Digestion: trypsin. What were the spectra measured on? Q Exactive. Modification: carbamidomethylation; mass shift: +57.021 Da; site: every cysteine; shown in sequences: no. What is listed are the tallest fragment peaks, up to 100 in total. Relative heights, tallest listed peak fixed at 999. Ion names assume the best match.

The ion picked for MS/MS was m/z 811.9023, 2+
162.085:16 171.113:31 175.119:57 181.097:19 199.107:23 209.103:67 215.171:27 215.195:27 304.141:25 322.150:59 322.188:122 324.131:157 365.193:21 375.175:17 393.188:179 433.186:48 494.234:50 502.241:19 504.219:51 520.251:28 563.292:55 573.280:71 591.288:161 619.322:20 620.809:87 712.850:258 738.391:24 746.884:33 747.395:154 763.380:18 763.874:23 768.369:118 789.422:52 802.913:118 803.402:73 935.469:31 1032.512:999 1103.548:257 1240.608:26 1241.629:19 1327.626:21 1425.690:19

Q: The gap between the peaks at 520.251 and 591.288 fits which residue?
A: Measured gap 71.037 versus residue mass 71.037: a match to alanine (A).

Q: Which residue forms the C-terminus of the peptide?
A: Residue: arginine (R).

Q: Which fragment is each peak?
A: 175.119: y(1); 322.188: y(2); 619.322: y(5); 935.469: y(9); 1032.512: y(10); 1103.548: y(11); 1240.608: y(12); 620.809: y(12)^2+; 1327.626: y(13); 712.850: y(14)^2+; 763.380: y(15)^2+; 199.107: b(2); 520.251: b(5); 591.288: b(6); 181.097: b(2)-H2O; 502.241: b(5)-H2O; 573.280: b(6)-H2O; 171.113: a(2); 563.292: a(6); 209.103: HA internal; 304.141: PSH-H2O internal; 322.150: PSH internal; 393.188: PSHA internal

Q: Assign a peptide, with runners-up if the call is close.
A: {"PTPSHAPGGTTPAEFR": 0.99}

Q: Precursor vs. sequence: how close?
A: The error is +3.2 ppm, given a calculated m/z of 811.8997.

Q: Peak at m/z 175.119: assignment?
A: m/z 175.119 is labelled y(1), which refers to the last residue (R), charge 1+.

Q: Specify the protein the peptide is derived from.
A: GTPase Era (era, Q0RP71), residues 2 to 17.

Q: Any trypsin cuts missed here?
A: Zero missed sites.